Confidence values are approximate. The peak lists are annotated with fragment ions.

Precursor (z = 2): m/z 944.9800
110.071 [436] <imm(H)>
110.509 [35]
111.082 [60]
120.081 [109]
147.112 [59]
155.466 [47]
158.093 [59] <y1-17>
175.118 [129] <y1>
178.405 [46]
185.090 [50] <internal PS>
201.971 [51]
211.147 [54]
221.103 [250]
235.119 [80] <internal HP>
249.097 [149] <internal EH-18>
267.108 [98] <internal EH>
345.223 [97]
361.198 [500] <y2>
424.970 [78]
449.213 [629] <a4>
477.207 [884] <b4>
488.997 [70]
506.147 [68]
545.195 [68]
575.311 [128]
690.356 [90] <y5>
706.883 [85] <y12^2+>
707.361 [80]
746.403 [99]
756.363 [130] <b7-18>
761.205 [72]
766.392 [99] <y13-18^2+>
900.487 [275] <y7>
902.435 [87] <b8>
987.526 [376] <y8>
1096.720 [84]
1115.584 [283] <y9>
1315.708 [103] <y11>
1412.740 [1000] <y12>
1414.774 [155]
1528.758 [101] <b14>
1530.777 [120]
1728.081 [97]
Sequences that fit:
#1 [Gln->pyro-Glu]-QVEHPSLQSPITVEWR: almost certain, 99%
Mods: cyclisation to pyroglutamate on the N-terminus
Molecular formula: C85H129N23O26
Calculated mass: 1887.9479 Da
Precursor mass error: -1.3 ppm
Explained intensity: 75%
Bonds covered: 8 of 15
Observed mass: 1887.945 Da
Order not fixed by the main ion series: Q1-H4, S6-L7, P10-I11, T12-E14

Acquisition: Source species: Homo sapiens. The spectra were recorded with HCD fragmentation.